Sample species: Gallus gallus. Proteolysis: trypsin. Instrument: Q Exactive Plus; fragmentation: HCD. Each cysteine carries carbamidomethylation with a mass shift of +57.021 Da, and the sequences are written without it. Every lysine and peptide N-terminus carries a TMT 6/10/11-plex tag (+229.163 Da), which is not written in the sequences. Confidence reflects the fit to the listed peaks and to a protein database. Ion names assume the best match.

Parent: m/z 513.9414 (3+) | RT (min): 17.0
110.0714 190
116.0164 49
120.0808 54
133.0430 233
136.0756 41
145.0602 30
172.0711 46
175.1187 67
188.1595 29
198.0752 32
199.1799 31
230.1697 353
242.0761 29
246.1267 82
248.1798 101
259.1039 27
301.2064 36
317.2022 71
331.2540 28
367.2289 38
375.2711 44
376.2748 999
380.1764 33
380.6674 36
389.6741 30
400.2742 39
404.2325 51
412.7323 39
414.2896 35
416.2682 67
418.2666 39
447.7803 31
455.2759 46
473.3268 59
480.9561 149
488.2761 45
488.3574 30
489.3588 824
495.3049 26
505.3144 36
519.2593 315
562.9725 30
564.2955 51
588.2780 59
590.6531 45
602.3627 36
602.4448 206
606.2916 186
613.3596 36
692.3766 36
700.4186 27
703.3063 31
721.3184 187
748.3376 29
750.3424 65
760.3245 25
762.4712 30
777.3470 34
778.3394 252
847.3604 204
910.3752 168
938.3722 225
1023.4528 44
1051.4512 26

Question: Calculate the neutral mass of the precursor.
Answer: 1538.802 Da, calculated as (m/z − 1.00728) × 3.

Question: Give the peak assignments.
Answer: 133.0430 -> imm. C(cam), 230.1697 -> tag ion, 317.2022 -> b1, 376.2748 -> y1, 404.2325 -> b2, 489.3588 -> y2, 519.2593 -> b3, 588.2780 -> b4-H2O, 602.4448 -> y3, 606.2916 -> b4, 703.3063 -> b5-H2O, 721.3184 -> b5, 750.3424 -> a6, 760.3245 -> b6-H2O, 762.4712 -> y4, 778.3394 -> b6, 910.3752 -> a7, 938.3722 -> b7, 1023.4528 -> a8, 1051.4512 -> b8

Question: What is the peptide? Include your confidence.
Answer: SSDSN[Deamidated]GCLIK (secure)

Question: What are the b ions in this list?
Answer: b1, b2, b3, b4, b5, b6, b7 and b8.